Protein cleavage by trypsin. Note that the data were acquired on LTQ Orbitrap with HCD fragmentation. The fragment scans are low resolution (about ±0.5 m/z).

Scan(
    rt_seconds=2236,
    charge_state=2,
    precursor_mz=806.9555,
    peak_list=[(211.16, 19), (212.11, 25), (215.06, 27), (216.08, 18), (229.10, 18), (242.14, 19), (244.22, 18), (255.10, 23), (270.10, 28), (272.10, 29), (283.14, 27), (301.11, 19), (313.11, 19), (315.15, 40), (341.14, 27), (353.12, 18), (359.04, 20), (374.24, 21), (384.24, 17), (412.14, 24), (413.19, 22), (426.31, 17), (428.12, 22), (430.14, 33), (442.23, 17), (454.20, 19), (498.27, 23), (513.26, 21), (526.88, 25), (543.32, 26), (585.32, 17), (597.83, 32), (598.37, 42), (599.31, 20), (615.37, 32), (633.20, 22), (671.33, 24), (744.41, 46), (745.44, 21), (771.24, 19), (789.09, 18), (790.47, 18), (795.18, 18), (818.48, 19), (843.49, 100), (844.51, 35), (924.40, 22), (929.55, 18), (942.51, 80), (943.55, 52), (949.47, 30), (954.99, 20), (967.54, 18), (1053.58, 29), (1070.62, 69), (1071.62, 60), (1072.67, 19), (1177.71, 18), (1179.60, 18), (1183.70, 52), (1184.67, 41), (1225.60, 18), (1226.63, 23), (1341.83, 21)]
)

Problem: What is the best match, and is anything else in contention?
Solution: AAESALQVVEKLQAR (confident)

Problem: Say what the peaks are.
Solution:
374.24	y(3)+
615.37	y(5)+
744.41	y(6)+
843.49	y(7)+
942.51	y(8)+
1070.62	y(9)+
1183.70	y(10)+
1341.83	y(12)+
272.10	b(3)+
359.04	b(4)+
430.14	b(5)+
543.32	b(6)+
671.33	b(7)+
229.10	y(2)-NH3+
598.37	y(5)-NH3+
1053.58	y(9)-NH3+
341.14	b(4)-H2O+
412.14	b(5)-H2O+
244.22	a(3)+
599.31	y(5)-NH3+ M+1
745.44	y(6)+ M+1
844.51	y(7)+ M+1
943.55	y(8)+ M+1
1184.67	y(10)+ M+1

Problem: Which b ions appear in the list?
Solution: b3, b4, b5, b6 and b7.

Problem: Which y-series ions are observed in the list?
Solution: y3, y5, y6, y7, y8, y9, y10 and y12.